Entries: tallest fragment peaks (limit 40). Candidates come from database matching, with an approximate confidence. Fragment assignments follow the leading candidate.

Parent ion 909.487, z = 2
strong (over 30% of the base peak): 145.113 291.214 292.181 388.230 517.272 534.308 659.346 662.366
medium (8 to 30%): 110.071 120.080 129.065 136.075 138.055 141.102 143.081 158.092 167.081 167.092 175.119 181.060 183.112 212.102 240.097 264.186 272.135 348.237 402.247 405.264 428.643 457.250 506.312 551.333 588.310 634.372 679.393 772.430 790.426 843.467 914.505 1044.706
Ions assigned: 120.080 -> immonium F, 143.081 -> int(AA), 158.092 -> y1-NH3, 175.119 -> y1, 264.186 -> a1, 272.135 -> y2-NH3, 292.181 -> b1, 388.230 -> y3, 405.264 -> b2, 506.312 -> a3, 517.272 -> y4, 534.308 -> b3, 588.310 -> y5, 634.372 -> a4, 659.346 -> y6, 662.366 -> b4, 772.430 -> y7, 790.426 -> b5, 843.467 -> y8, 914.505 -> y9
Likeliest peptide: [iTRAQ4plex]-FLEQQNAALAAEVNR
Confidence in the match: firm, 99%
Could also be: none
Formula: C76[13C]3H128N23[15N]O25
Bonds covered: 13 of 14
Protein: Desmin (DES, P17661)
Protein positions: 128-142
Organism: Homo sapiens
Observed mass: 1816.959 Da

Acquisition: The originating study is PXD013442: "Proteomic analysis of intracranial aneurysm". Taxon: Homo sapiens. Experimental condition: material: brain vessel tissue; groups in itraq mix: control and three intracranial aneurysm subgroups (pooled). Proteins were digested with trypsin. The instrument in this experiment was LTQ Orbitrap; ions were fragmented by HCD.